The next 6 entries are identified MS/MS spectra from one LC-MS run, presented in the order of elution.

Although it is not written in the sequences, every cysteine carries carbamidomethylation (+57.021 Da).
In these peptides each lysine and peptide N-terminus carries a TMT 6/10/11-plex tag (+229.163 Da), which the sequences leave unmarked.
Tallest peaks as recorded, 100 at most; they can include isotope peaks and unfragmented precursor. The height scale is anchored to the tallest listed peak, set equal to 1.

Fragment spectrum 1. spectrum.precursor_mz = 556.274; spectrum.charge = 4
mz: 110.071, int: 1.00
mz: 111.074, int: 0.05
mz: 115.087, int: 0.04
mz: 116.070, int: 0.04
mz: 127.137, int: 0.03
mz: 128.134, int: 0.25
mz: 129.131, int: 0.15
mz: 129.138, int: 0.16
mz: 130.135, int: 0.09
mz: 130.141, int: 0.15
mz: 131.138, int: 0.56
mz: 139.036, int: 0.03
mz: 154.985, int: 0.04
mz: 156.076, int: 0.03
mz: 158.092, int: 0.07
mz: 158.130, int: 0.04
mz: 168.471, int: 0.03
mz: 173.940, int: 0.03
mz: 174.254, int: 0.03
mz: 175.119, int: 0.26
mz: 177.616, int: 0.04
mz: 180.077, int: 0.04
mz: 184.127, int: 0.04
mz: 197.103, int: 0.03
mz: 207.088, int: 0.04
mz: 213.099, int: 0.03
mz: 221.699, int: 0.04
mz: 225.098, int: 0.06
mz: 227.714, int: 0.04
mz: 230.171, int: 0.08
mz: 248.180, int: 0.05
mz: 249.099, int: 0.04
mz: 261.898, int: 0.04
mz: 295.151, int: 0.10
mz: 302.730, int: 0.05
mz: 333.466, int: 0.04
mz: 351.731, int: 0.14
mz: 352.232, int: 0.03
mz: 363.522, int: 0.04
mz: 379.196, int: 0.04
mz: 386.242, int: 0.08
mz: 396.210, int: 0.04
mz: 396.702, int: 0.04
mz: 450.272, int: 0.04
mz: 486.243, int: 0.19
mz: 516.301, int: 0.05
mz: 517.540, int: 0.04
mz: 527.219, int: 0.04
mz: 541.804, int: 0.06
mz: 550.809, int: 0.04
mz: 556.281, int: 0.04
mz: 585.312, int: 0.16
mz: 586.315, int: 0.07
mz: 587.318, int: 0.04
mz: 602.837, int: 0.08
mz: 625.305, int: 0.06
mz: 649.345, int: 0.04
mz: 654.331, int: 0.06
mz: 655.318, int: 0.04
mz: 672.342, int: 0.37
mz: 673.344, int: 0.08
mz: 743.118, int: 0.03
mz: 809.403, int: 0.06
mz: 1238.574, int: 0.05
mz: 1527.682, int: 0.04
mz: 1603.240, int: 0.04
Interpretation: KDS[+79.9663]QNSSQHSVSSHR - 0.90 / KDSQNS[+79.9663]SQHSVSSHR - 0.10
Cleavages seen: 6 of 14
Identified fragments for the first candidate:
mz,ion
110.071,H immonium
111.074,H immonium 13C
127.137,reporter ion
128.134,reporter ion
129.131,reporter ion
129.138,reporter ion
130.135,reporter ion
130.141,reporter ion
131.138,reporter ion
158.092,y1-NH3+
175.119,y1+
197.103,int HS-CO
207.088,int HS-H2O
225.098,int HS
230.171,intact tag
295.151,y2-NH3+
351.731,b2++
352.232,b2++ 13C
386.242,b3-H3PO4++
450.272,b4-H3PO4++
486.243,y4+
550.809,b6-H3PO4++
585.312,y5+
586.315,y5+ 13C
587.318,y5+ 13C2
654.331,y6-H2O+
655.318,y6-NH3+
672.342,y6+
673.344,y6+ 13C
809.403,y7+

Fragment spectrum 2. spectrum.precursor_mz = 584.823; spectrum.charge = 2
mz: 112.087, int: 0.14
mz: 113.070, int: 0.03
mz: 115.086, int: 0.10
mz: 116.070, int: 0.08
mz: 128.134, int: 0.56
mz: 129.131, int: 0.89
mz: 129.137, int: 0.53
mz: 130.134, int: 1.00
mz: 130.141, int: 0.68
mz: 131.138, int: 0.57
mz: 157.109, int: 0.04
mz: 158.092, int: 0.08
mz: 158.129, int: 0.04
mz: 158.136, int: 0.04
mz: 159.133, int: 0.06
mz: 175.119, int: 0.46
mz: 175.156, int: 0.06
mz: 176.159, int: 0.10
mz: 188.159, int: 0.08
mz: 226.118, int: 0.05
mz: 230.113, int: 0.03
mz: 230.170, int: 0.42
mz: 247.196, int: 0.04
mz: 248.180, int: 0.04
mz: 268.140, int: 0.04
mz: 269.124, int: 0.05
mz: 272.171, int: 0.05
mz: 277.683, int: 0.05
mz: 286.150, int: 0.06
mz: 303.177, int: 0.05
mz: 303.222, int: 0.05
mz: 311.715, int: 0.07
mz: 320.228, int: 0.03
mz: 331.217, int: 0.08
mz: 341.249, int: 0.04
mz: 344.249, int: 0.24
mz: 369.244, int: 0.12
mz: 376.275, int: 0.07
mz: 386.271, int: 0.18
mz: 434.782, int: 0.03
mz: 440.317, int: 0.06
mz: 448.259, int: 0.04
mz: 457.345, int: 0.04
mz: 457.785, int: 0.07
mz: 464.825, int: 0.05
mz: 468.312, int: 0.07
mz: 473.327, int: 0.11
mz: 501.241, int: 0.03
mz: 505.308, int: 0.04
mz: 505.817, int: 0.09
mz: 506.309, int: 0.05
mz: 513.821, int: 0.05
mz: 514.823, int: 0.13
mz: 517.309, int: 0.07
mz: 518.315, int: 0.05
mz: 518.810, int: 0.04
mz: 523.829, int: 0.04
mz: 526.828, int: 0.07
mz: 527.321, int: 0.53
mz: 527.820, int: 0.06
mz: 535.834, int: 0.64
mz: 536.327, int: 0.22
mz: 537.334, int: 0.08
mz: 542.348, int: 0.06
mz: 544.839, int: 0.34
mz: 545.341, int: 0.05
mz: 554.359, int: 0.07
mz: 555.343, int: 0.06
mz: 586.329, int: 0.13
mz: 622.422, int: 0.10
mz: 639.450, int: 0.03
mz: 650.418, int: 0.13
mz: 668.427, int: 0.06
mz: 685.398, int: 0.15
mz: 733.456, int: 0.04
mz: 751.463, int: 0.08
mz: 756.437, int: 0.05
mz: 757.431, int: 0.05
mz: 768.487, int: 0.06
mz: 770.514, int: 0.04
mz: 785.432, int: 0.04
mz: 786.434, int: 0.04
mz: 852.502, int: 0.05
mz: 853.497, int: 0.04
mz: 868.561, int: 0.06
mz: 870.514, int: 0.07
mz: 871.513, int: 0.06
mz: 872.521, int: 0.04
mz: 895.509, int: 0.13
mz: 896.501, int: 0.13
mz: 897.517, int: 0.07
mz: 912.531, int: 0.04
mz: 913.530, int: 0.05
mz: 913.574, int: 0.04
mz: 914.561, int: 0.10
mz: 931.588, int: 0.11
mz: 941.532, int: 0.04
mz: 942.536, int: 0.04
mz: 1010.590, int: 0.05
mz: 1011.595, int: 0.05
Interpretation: RVS[+79.9663]LTQR - 0.90 / RVSLT[+79.9663]QR - 0.05
Cleavages seen: 4 of 6
Identified fragments for the first candidate:
mz,ion
112.087,R-NH3 immonium
128.134,reporter ion
129.131,reporter ion
129.137,reporter ion
130.134,reporter ion
130.141,reporter ion
131.138,reporter ion
157.109,y1-H2O+
158.092,y1-NH3+
175.119,y1+
230.170,intact tag
286.150,y2-NH3+
303.177,y2+
386.271,b1+
457.345,a2+
468.312,b2-NH3+
517.309,y4+
518.315,y4+ 13C
535.834,precursor-H3PO4++
554.359,b3-H3PO4+
685.398,y6-H3PO4+
768.487,b5-H3PO4+

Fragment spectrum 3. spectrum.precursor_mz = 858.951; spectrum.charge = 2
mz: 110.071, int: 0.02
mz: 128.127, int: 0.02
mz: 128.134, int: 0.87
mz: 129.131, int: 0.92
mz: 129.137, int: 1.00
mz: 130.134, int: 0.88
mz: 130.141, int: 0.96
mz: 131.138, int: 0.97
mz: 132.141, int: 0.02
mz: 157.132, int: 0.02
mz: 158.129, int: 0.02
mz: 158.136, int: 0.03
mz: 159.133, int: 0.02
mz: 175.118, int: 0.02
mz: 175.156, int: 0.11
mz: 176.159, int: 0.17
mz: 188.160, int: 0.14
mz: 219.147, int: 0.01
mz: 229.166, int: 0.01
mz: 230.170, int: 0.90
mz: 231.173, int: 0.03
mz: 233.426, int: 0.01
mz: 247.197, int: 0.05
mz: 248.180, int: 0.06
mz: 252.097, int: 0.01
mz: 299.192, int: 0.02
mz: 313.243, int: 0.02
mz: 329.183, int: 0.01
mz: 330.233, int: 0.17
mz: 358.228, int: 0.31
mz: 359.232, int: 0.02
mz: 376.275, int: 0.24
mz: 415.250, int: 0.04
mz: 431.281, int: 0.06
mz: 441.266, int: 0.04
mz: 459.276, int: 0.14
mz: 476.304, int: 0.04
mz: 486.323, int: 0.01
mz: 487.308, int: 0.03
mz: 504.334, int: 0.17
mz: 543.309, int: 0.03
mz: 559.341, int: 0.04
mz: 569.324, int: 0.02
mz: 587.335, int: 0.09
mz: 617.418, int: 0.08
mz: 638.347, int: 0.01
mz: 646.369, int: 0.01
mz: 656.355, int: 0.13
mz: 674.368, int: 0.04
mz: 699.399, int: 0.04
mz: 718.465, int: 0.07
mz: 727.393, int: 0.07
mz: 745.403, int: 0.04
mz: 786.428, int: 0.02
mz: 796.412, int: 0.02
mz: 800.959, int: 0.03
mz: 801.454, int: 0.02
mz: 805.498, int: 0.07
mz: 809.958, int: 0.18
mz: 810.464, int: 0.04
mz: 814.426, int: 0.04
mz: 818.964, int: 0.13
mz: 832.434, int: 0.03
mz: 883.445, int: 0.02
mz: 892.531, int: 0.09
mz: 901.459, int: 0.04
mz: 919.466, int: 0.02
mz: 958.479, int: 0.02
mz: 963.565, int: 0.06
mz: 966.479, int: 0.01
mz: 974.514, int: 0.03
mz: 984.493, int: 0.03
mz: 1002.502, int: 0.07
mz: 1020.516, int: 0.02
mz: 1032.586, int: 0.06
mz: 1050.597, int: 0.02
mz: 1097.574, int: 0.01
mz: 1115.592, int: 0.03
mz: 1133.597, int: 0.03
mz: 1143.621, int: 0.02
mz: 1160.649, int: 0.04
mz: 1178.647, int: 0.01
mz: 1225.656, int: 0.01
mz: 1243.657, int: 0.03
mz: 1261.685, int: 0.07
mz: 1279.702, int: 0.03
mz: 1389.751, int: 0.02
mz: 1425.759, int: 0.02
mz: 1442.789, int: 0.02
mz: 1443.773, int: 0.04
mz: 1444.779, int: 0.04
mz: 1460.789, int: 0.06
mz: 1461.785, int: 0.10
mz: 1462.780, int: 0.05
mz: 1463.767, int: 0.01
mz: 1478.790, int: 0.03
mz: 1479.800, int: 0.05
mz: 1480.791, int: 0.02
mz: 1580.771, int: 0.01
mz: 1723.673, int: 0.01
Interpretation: QTQS[+79.9663]ASSTLQK - 0.85 / QTQSAS[+79.9663]STLQK - 0.10
Cleavages seen: 10 of 10
Identified fragments for the first candidate:
mz,ion
128.127,reporter ion
128.134,reporter ion
129.131,reporter ion
129.137,reporter ion
130.134,reporter ion
130.141,reporter ion
131.138,reporter ion
132.141,reporter ion 13C
230.170,intact tag
231.173,intact tag 13C
330.233,a1+
358.228,b1+
359.232,b1+ 13C
376.275,y1+
431.281,a2+
441.266,b2-H2O+
459.276,b2+
486.323,y2-H2O+
487.308,y2-NH3+
504.334,y2+
559.341,a3+
569.324,b3-H2O+
587.335,b3+
617.418,y3+
656.355,b4-H3PO4+
718.465,y4+
727.393,b5-H3PO4+
805.498,y5+
809.958,precursor-H3PO4++
810.464,precursor-H3PO4++ 13C
814.426,b6-H3PO4+
892.531,y6+
901.459,b7-H3PO4+
963.565,y7+
1002.502,b8-H3PO4+
1032.586,y8-H3PO4+
1115.592,b9-H3PO4+
1160.649,y9-H3PO4+
1243.657,b10-H3PO4+
1261.685,y10-H3PO4+

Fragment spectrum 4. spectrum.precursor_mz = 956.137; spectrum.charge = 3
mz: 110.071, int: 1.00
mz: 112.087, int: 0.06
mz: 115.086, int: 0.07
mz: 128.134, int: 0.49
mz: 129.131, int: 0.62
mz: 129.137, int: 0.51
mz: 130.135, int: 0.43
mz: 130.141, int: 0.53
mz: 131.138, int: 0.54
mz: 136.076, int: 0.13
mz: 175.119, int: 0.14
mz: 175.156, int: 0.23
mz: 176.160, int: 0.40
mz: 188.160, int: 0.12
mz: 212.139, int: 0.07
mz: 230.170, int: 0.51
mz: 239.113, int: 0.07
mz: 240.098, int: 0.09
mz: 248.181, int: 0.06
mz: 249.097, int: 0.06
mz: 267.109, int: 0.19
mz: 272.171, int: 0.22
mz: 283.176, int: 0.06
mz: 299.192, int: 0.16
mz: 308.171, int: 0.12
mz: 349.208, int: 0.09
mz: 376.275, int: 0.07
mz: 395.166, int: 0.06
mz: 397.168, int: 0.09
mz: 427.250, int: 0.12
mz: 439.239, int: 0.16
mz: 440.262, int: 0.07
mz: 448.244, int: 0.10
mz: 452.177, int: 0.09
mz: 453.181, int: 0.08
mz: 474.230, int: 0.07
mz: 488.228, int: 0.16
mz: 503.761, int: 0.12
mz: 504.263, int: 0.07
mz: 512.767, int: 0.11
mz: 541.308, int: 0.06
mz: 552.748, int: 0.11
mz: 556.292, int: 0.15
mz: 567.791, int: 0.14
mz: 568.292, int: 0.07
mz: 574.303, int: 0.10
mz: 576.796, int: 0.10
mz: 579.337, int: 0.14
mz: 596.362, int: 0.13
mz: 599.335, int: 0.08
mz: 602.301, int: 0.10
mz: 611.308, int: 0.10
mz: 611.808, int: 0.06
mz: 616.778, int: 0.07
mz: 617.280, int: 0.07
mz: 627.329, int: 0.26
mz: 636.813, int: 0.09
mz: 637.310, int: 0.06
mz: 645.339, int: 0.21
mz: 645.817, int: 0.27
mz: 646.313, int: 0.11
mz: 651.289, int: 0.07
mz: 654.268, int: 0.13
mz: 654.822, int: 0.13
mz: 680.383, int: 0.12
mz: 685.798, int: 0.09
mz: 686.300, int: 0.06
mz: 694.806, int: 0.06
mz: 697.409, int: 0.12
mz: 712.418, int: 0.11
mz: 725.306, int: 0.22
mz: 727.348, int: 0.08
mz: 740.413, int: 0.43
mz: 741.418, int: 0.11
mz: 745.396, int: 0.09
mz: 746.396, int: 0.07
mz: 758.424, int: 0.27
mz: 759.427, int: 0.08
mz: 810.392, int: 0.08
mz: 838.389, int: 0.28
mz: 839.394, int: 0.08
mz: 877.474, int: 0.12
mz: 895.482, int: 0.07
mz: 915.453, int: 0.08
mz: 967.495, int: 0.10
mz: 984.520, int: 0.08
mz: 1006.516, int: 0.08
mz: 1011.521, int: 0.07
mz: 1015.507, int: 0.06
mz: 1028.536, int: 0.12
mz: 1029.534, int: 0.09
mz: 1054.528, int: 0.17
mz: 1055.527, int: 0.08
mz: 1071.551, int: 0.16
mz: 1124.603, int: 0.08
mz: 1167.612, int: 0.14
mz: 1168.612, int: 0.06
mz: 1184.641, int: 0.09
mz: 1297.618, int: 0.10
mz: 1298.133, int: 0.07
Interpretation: S[+79.9663]QEALHEQSSYILSSAETPARPR - 0.99
Cleavages seen: 14 of 22
Identified fragments:
mz,ion
110.071,H immonium
112.087,R-NH3 immonium
128.134,reporter ion
129.131,reporter ion
129.137,reporter ion
130.135,reporter ion
130.141,reporter ion
131.138,reporter ion
136.076,Y immonium
175.119,y1+
230.170,intact tag
239.113,int HE-CO
249.097,int HE-H2O
267.109,int HE
272.171,y2+
349.208,y6++
395.166,int HEQ
397.168,b1+
427.250,b2-H3PO4+
439.239,b6-H3PO4++
488.228,b6++
503.761,b7-H3PO4++
504.263,b7-H3PO4++ 13C
552.748,b7++
556.292,b3-H3PO4+
567.791,b8-H3PO4++
568.292,b8-H3PO4++ 13C
579.337,y5-NH3+
596.362,y5+
611.308,b9-H3PO4++
611.808,b9-H3PO4++ 13C
616.778,b8++
617.280,b8++ 13C
627.329,b4-H3PO4+
651.289,b9-H2O++
654.268,b3+
654.822,b10-H3PO4++
680.383,y6-NH3+
694.806,b10-H2O++
697.409,y6+
725.306,b4+
740.413,b5-H3PO4+
741.418,b5-H3PO4+ 13C
810.392,a5+
838.389,b5+
839.394,b5+ 13C
877.474,b6-H3PO4+
967.495,y9-NH3+
984.520,y9+
1006.516,b7-H3PO4+
1054.528,y10-NH3+
1055.527,y10-NH3+ 13C
1071.551,y10+
1167.612,y11-NH3+
1168.612,y11-NH3+ 13C
1184.641,y11+

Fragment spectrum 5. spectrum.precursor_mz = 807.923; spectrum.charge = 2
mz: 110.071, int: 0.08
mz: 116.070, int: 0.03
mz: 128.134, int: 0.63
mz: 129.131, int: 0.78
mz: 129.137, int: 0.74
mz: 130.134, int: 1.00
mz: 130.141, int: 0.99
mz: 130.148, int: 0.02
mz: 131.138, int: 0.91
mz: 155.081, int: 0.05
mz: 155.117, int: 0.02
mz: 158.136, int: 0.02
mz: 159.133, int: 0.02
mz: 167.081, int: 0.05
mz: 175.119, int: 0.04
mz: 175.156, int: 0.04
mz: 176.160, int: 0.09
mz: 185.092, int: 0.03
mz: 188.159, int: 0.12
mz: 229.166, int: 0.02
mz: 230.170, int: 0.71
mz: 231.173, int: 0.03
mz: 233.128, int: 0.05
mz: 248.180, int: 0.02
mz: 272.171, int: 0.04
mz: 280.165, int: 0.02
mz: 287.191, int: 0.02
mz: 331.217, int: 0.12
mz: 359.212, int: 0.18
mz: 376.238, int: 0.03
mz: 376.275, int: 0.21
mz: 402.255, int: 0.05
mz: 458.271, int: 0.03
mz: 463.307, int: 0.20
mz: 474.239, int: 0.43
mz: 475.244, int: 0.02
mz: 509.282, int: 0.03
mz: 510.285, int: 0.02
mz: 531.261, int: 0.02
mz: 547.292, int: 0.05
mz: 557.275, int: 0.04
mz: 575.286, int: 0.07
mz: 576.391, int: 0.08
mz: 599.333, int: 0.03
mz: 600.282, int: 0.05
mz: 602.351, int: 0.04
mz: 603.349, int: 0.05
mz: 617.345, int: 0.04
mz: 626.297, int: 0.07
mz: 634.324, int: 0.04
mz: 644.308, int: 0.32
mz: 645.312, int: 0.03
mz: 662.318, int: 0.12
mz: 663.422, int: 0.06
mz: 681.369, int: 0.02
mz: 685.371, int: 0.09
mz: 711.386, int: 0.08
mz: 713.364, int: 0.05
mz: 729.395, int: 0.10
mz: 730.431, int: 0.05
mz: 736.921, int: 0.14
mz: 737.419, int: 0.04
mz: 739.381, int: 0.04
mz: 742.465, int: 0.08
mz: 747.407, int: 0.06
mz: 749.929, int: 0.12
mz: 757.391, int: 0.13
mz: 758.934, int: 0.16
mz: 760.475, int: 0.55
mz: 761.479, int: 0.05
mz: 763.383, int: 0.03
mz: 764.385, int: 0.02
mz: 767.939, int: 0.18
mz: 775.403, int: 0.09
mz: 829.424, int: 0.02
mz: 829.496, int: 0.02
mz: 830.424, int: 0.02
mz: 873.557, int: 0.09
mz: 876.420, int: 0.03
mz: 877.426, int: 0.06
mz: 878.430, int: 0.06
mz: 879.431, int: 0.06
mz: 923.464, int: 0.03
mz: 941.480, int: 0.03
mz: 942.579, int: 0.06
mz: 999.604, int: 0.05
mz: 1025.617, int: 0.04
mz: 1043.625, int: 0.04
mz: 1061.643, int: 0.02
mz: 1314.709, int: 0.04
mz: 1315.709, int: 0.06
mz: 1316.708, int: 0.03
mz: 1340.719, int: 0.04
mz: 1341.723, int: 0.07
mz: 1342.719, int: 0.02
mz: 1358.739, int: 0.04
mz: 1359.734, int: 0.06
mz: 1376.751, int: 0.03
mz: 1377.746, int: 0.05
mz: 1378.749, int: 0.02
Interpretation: EDTS[+79.9663]LPSLSK - 0.95
Cleavages seen: 9 of 9
Identified fragments:
mz,ion
128.134,reporter ion
129.131,reporter ion
129.137,reporter ion
130.134,reporter ion
130.141,reporter ion
130.148,reporter ion
131.138,reporter ion
167.081,int PS-H2O
185.092,int PS
230.170,intact tag
231.173,intact tag 13C
331.217,a1+
359.212,b1+
376.275,y1+
463.307,y2+
474.239,b2+
475.244,b2+ 13C
547.292,a3+
557.275,b3-H2O+
575.286,b3+
576.391,y3+
644.308,b4-H3PO4+
645.312,b4-H3PO4+ 13C
663.422,y4+
742.465,y5-H2O+
757.391,b5-H3PO4+
758.934,precursor-H3PO4++
760.475,y5+
761.479,y5+ 13C
873.557,y6+
941.480,b7-H3PO4+
942.579,y7-H3PO4+
1043.625,y8-H3PO4+

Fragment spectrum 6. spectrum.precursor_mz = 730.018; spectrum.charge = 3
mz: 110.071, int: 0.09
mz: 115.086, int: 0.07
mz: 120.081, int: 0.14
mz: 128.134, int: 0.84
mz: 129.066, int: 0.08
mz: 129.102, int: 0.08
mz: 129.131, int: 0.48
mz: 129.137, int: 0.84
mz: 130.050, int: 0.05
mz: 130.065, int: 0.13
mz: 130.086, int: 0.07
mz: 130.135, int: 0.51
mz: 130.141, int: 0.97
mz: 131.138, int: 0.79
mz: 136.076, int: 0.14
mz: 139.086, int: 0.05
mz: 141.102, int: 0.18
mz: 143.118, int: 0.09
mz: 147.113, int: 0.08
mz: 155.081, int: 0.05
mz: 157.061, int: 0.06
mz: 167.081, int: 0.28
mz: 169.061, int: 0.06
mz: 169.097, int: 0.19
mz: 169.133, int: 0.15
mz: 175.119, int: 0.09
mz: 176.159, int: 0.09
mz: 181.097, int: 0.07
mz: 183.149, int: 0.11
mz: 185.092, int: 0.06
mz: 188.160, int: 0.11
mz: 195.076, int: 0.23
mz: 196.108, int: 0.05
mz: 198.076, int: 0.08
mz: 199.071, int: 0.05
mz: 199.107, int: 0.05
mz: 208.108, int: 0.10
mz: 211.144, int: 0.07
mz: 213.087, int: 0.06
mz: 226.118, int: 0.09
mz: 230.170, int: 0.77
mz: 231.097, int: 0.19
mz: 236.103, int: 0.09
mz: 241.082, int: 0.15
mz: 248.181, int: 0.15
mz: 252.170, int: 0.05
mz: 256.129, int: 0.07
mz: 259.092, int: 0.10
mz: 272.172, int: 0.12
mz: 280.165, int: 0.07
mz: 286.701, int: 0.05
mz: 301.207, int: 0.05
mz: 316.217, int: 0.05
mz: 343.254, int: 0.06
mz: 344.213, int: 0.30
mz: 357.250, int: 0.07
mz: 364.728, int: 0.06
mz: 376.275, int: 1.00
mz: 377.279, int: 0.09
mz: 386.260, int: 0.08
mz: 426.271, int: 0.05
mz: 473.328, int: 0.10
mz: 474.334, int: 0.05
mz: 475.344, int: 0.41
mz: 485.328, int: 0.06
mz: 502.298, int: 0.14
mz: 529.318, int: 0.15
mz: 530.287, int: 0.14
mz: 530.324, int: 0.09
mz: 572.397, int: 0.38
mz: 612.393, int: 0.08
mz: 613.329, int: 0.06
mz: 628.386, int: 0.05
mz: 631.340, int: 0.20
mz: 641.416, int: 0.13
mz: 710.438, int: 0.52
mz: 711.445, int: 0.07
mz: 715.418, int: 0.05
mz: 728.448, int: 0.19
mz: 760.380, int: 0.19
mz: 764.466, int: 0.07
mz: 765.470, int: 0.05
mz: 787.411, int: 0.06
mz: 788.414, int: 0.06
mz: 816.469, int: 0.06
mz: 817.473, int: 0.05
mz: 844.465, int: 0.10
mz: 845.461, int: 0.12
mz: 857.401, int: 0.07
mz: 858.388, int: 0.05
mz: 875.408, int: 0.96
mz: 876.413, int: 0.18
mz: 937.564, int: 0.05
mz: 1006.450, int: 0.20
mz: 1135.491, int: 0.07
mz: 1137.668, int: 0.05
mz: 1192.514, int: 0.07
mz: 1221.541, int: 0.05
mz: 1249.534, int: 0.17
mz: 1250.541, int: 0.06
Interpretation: NWTEDMEGGISS[+79.9663]PVK - 0.95
Cleavages seen: 12 of 14
Identified fragments:
mz,ion
128.134,reporter ion
129.131,reporter ion
129.137,reporter ion
130.135,reporter ion
130.141,reporter ion
131.138,reporter ion
230.170,intact tag
286.701,y3++
316.217,a1+
344.213,b1+
364.728,y5-H3PO4++
376.275,y1+
377.279,y1+ 13C
475.344,y2+
502.298,a2+
530.287,b2+
572.397,y3+
613.329,b3-H2O+
631.340,b3+
641.416,y4-H3PO4+
760.380,b4+
857.401,b5-H2O+
858.388,b5-NH3+
875.408,b5+
876.413,b5+ 13C
1006.450,b6+
1135.491,b7+
1192.514,b8+
1221.541,a9+
1249.534,b9+
1250.541,b9+ 13C

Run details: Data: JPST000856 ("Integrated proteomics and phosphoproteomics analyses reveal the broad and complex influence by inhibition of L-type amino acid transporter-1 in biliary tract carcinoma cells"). Taxon: Homo sapiens. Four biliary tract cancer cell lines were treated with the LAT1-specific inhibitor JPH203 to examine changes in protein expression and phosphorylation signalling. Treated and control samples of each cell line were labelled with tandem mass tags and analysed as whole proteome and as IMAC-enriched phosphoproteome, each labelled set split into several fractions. Sample conditions: strain: KKU-100; material: biliary tract cancer cells; extract: IMAC phosphopeptide enrichment. Proteolysis: trypsin. Recorded on Q Exactive.